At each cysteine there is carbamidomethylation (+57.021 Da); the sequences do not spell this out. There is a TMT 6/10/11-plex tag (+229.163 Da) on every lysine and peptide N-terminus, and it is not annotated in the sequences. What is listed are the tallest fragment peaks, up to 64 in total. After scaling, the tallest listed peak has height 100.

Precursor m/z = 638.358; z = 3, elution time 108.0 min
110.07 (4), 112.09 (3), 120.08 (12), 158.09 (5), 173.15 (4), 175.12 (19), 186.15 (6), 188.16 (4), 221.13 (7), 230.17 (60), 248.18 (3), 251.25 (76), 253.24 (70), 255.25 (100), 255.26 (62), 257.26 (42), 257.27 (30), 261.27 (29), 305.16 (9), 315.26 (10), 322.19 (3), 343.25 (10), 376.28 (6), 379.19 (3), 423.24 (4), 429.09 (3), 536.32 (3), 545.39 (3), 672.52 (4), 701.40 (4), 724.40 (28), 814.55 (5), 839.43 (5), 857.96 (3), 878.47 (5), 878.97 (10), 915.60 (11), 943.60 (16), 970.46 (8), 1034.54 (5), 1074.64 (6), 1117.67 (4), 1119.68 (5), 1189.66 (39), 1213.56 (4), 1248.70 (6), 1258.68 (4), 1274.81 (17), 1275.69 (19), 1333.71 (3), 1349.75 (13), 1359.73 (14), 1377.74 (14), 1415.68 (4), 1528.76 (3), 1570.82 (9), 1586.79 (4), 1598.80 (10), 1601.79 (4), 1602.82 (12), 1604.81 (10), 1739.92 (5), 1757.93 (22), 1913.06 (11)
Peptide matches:
* IKNEMDSTLTFR, probability 99%
Formula: C78[13C]8H143N19[15N]2O25S
Calculated monoisotopic mass: 1912.0494 Da
Share of listed intensity explained: 35%
Source protein: Succinate dehydrogenase [ubiquinone] iron-sulfur subunit, mitochondrial (A0A3Q2DIZ9)
Protein positions: 81-92
Taxon: Cyprinodon variegatus
Observed mass: 1912.052 Da
Labelled peaks:
tag ion: 230.17
b6: 1189.66
y6: 724.40
y1: 175.12
b4: 943.60
b8: 1377.74
b8-H2O: 1359.73
a8: 1349.75
immonium F: 120.08
parent: 1913.06
a4: 915.60
b1: 343.25
a1: 315.26
y2-NH3: 305.16
y11: 1570.82
y8: 970.46
b5: 1074.64
y7: 839.43
b3: 814.55
y1-NH3: 158.09
a2: 672.52
y10: 1213.56
b7-H2O: 1258.68
y3: 423.24
y2: 322.19
immonium R-NH3: 112.09
y4: 536.32

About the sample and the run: Sample organism: Cyprinodon variegatus. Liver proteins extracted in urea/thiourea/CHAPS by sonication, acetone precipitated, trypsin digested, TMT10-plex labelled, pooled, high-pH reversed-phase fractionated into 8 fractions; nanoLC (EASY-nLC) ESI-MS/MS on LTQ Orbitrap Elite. The sample: run type: fraction series; material: liver; sex: male; TMT mix: 5 ethinyl estradiol 100 ng/L pools and 5 solvent control (DMSO) pools; time: 7 days exposure. Proteins were proteolysed with trypsin. MS/MS acquired on LTQ Orbitrap Elite.